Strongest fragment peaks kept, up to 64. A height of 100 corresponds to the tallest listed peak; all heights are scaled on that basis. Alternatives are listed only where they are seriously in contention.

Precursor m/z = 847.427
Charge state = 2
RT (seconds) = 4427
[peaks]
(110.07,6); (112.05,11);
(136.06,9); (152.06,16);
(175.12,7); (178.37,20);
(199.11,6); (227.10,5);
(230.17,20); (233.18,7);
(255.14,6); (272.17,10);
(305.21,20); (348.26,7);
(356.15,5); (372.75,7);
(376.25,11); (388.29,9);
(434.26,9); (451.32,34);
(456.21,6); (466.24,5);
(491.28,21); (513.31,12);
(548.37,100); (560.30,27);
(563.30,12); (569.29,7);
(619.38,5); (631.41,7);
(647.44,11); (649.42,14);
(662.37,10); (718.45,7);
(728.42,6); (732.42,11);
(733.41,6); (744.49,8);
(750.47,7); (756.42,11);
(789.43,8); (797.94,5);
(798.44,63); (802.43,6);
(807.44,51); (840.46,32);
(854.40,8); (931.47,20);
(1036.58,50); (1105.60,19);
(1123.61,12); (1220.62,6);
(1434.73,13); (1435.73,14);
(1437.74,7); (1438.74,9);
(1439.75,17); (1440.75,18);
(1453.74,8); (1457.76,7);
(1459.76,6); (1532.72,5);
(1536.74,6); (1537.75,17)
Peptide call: [TMTpro]-ADS[Phospho]PVPTEQLPR 99%
Modifications: a TMTpro tag on the N-terminus and phosphorylation on S3
Formula: C64[13C]7H118N17[15N]2O26P
Calculated monoisotopic mass: 1692.8409 Da
Matched intensity: 35%
Backbone bonds with an ion: 7 of 11
Protein match: Mediator of RNA polymerase II transcription subunit 26 (Med26, Q7TN02)
Position in protein: 433-444
Organism: Mus musculus
Precursor neutral mass: 1692.839 Da
Stretches of unproven order: P4-V5, P6-E8, Q9-L10
Assignments:
- 798.44: p-H3PO4²⁺
- 1036.58: y(9)
- 840.46: y(7)
- 560.30: b(3)-H3PO4
- 491.28: b(2)
- 305.21: intact tag
- 1105.60: y(10)-H3PO4
- 513.31: y(4)
- 376.25: b(1)
- 756.42: b(5)-H3PO4
- 272.17: y(2)
- 854.40: b(5)
- 569.29: PTEQL internal
- 348.26: a(1)
- 175.12: y(1)
- 456.21: PTEQ internal
- 255.14: y(2)-NH3
- 1220.62: y(11)-H3PO4

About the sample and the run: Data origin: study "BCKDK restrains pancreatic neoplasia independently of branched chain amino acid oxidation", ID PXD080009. The material is from Mus musculus. Experimental condition: material: pancreas tissue; extract: phosphopeptide enrichment (Fe-NTA). Digestion was done with trypsin. Precursors were fragmented using HCD; instrument: Orbitrap Fusion Lumos.